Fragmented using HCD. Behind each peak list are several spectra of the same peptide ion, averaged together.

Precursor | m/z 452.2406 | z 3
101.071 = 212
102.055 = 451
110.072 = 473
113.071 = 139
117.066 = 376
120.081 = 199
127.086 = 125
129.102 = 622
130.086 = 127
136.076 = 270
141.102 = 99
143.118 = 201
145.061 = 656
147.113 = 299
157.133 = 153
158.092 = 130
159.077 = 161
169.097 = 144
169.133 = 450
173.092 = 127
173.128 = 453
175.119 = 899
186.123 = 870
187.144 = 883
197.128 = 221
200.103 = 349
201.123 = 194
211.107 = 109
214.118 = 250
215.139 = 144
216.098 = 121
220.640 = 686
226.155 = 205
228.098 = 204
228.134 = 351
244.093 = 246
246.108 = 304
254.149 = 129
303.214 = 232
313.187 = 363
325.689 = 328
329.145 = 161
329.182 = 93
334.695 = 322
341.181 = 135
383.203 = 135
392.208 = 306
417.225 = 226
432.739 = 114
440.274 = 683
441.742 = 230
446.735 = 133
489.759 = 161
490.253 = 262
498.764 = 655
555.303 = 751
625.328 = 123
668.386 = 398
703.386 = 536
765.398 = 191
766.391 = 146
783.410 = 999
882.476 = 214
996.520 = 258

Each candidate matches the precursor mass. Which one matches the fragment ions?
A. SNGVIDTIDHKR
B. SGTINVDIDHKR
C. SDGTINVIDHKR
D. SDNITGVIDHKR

Answer B: SGTINVDIDHKR.

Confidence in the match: high, 99%
Peak labels: H immonium (110.072), a2 (117.066), b2 (145.061), y1-NH3 (158.092), int(GT) (159.077), y1 (175.119), int(NV-CO) (186.123), int(TI-CO) (187.144), int(TI-H2O) (197.128), int(NV) (214.118), int(TI) (215.139), y3++ (220.640), b3-H2O (228.098), int(IN) (228.134), b3 (246.108), y2 (303.214), y5-H2O++ (325.689), int(NVD) (329.145), int(TIN) (329.182), y5++ (334.695), b4-H2O (341.181), y6-H2O++ (383.203), y6++ (392.208), y7-H2O++ (432.739), y3 (440.274), y7++ (441.742), y8-H2O++ (489.759), y8-NH3++ (490.253), y8++ (498.764), y4 (555.303), y5 (668.386), y6-H2O (765.398), y6-H2O iso1 (766.391), y6 (783.410), y7 (882.476), y8 (996.520)